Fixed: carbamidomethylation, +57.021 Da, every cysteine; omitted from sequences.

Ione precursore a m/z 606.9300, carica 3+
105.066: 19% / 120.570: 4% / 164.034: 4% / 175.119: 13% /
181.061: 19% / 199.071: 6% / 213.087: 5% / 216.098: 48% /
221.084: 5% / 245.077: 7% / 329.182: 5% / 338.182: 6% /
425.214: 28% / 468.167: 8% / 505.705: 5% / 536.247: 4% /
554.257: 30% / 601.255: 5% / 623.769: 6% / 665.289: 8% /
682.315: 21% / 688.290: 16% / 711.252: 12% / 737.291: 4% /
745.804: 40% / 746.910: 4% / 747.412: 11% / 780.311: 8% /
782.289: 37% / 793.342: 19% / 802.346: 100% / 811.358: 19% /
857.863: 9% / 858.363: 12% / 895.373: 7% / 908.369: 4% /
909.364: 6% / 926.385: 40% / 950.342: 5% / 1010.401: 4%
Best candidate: SQLDENAIDEQESYR + a sodium ion in place of a proton (+21.982 Da) (site open)
Confidence: 90%
Source protein: Condensin complex subunit dpy-26 (dpy-26, G5EGE9)
Residues: 554-568
Protein's organism: Caenorhabditis elegans
Precursor neutral mass: 1817.768 Da
Annotated peaks:
105.066: 19% <unknown> / 120.570: 4% <unknown> / 164.034: 4% <unknown> / 175.119: 13% <y1> /
181.061: 19% <unknown> / 199.071: 6% <b2-NH3> / 213.087: 5% <unknown> / 216.098: 48% <b2> /
221.084: 5% <unknown> / 245.077: 7% <internal DE> / 329.182: 5% <b3> / 338.182: 6% <y2> /
425.214: 28% <y3> / 468.167: 8% <unknown> / 505.705: 5% <unknown> / 536.247: 4% <y4-H2O> /
554.257: 30% <y4> / 601.255: 5% <parent-NH3+++> / 623.769: 6% <unknown> / 665.289: 8% <y5-NH3> /
682.315: 21% <y5> / 688.290: 16% <y11++> / 711.252: 12% <unknown> / 737.291: 4% <y12-NH3++> /
745.804: 40% <y12++> / 746.910: 4% <unknown> / 747.412: 11% <unknown> / 780.311: 8% <b7> /
782.289: 37% <unknown> / 793.342: 19% <y6-H2O> / 802.346: 100% <y13++> / 811.358: 19% <y6> /
857.863: 9% <y14-NH3++> / 858.363: 12% <y14-NH3++ 13C> / 895.373: 7% <unknown> / 908.369: 4% <y7-H2O> /
909.364: 6% <y7-NH3> / 926.385: 40% <y7> / 950.342: 5% <unknown> / 1010.401: 4% <unknown>

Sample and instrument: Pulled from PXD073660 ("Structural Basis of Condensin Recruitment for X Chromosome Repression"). Sample source (organism): Caenorhabditis elegans. Sample details: treatment: BS3 cross-linking; dose: 0.5 mM BS3; extract: in-gel trypsin digest of cross-linked bands. Digestion of the proteins employed trypsin. Instrument used: Orbitrap Ascend.